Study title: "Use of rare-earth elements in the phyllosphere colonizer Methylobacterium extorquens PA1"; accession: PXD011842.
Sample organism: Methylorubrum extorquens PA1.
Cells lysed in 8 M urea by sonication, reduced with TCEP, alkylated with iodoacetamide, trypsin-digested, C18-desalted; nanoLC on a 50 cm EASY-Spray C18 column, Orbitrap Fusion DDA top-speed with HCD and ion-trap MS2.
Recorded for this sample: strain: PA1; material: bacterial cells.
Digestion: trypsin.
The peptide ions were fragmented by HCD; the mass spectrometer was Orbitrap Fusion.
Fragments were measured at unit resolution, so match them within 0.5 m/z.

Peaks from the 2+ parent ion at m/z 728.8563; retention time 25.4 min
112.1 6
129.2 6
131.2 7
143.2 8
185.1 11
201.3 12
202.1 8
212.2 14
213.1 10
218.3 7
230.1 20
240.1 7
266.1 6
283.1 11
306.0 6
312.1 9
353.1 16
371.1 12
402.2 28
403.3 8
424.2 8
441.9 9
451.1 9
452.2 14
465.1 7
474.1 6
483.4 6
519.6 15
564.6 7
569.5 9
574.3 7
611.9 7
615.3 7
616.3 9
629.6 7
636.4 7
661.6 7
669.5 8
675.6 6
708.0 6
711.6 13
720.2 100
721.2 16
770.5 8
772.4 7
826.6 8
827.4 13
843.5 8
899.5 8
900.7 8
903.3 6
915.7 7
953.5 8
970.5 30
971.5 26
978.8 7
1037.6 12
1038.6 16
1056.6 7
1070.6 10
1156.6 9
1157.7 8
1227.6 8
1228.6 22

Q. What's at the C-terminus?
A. That is alanine (A).

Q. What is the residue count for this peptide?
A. Length: 14 residues.

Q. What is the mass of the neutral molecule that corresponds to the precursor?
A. 1455.698 Da, obtained as 2 × (m/z − 1.00728).

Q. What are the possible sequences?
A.
  QTASVAERPDPSQA, 99%

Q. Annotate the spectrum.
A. prec-H2O++ at 720.2; y9 at 970.5; y4 at 402.2; b2 at 230.1; b10-NH3 at 1038.6; b2-H2O at 212.2; b10-H2O at 1037.6; b4-NH3 at 371.1; b3-H2O at 283.1; y11 at 1156.6; y8 at 899.5; y11 isotope at 1157.7; b8 at 843.5; y7 at 770.5; b7-H2O at 669.5; y12 at 1227.6; y4 isotope at 403.3; y9-NH3 at 953.5; b8-NH3 at 826.6; y2 at 218.3

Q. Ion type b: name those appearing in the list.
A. b2 and b8.

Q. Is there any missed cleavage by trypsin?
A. No site was missed.

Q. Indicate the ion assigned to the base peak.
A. The ion observed at m/z 720.2 is prec-H2O++. It represents the whole peptide after loss of water.

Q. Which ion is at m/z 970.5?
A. Ion: y9. m/z: 970.5. Corresponds to the last 9 residues (AERPDPSQA), charge 1+.